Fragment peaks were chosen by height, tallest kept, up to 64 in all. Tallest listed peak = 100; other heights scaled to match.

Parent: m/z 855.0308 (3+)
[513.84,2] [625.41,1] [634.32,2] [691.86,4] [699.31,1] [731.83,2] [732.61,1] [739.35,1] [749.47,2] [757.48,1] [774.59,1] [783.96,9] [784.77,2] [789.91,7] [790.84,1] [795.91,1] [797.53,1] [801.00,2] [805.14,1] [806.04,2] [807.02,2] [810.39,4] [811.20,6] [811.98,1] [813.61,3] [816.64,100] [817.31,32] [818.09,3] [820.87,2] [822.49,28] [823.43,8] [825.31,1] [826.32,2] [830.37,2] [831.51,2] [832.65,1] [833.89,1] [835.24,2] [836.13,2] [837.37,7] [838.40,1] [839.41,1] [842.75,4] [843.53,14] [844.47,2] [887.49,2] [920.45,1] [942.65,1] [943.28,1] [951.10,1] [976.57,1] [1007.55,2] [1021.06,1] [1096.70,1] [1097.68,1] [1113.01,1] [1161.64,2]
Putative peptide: QLEYQQFEDDKLSQRSS[Phospho]SS[Phospho]K (very low, 10%); QLEYQQFEDDKLSQRSSS[Phospho]S[Phospho]K (very low, 10%); QLEYQQFEDDKLSQRS[Phospho]SSS[Phospho]K (very low, 10%); QLEYQQFEDDKLSQRSS[Phospho]S[Phospho]SK (very low, 10%)
Too few site-determining ions to place the modification firmly.
Observed mass: 2562.071 Da
Peak labels, assuming the first:
  513.84 y8²⁺
  691.86 y11²⁺
  731.83 y17³⁺
  811.20 y6
  822.49 precursor-H3PO4³⁺
  1161.64 y18²⁺

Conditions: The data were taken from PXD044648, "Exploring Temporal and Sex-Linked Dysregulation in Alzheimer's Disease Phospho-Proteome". Sample origin: Mus musculus. Recorded for this sample: material: hippocampus; time: 9 months of age; extract: TiO2-enriched phosphopeptides. The protease here was trypsin. Fragmentation by CID; spectra measured on LTQ Orbitrap Elite. Fragments were measured at unit resolution, so match them within 0.5 m/z.